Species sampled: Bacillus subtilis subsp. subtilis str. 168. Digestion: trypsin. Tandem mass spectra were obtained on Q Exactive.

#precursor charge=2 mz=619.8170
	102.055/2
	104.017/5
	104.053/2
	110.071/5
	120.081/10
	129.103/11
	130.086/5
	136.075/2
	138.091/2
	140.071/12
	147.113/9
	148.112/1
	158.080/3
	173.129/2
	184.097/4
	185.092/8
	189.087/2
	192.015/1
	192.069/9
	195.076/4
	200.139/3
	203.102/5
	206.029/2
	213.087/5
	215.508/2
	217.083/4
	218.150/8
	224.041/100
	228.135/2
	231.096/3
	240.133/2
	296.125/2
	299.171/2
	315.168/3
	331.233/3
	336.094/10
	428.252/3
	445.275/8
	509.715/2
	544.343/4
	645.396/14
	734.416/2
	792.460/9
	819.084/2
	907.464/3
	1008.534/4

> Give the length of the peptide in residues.
Peptide length = 11 residues.

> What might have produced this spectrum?
ETTDFTVNLAK
Estimated probability: 0.99

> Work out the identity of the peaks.
- a1, 102.06
- Imm-F, 120.08
- y1-H2O, 129.10
- y1-NH3, 130.09
- y1, 147.11
- y2-H2O, 200.14
- a2, 203.10
- b2-H2O, 213.09
- y2, 218.15
- b2, 231.10
- internal NLA, 299.17
- internal TVN, 315.17
- y3, 331.23
- y4-NH3, 428.25
- y4, 445.28
- y5, 544.34
- y6, 645.40
- y7, 792.46
- y9, 1008.53

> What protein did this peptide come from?
DNA polymerase III subunit delta (holA, P54459), residues 150 to 160.